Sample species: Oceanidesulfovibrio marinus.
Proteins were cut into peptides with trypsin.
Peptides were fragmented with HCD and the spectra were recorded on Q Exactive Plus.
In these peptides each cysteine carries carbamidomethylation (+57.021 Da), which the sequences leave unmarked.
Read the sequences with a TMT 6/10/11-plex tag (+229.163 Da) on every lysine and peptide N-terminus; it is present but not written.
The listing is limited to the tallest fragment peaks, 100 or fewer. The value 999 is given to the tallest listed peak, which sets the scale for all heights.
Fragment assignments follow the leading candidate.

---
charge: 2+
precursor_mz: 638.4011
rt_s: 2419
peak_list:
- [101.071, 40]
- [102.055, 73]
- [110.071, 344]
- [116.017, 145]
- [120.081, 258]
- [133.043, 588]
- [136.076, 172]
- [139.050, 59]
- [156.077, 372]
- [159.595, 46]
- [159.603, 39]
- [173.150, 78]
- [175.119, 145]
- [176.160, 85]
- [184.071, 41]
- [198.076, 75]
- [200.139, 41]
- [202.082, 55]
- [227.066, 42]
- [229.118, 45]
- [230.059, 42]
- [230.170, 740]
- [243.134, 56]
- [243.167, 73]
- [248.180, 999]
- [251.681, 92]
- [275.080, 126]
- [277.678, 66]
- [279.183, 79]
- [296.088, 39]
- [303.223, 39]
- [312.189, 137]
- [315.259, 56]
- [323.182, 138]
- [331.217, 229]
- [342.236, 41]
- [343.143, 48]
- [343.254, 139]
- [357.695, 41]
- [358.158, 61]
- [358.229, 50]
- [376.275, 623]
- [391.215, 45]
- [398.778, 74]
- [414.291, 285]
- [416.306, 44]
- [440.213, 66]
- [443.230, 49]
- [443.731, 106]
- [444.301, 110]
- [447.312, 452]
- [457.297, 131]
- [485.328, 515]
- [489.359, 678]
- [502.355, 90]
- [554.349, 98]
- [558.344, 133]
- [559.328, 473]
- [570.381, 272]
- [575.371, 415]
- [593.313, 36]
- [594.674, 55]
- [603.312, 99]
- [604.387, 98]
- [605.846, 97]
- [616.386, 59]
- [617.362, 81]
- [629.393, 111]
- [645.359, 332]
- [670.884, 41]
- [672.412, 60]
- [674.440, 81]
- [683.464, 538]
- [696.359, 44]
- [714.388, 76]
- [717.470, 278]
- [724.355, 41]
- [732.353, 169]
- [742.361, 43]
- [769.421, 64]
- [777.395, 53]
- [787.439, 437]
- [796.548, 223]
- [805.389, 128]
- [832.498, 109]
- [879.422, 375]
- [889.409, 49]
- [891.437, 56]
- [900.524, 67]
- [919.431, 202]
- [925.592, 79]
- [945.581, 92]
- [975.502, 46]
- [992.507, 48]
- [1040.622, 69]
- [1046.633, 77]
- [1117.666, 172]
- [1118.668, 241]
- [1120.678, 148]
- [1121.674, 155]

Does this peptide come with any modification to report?
Negative.

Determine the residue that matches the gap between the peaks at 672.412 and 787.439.
A difference of 115.027 is observed; it matches aspartate (D), residue mass 115.027.

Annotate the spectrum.
y1 +K = 376.275 | y2 +L = 489.359 | y3 +D = 604.387 | y4 +I = 717.470 | y5 +D = 832.498 | y6 +I = 945.581 | b1 +T = 331.217 | b2 +I = 444.301 | b3 +D = 559.328 | b4 +I = 672.412 | b5 +D = 787.439 | b6 +L = 900.524 | b5-H2O = 769.421 | a1 = 303.223 | a2 = 416.306 | prec-H2O++ = 629.393 | whole tag = 230.170

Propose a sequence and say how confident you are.
- TIDIDLK (prob. 99%)

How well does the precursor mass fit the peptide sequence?
With a calculated m/z of 638.3999, the error comes to +2.0 ppm.

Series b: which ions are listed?
b1, b2, b3, b4, b5 and b6.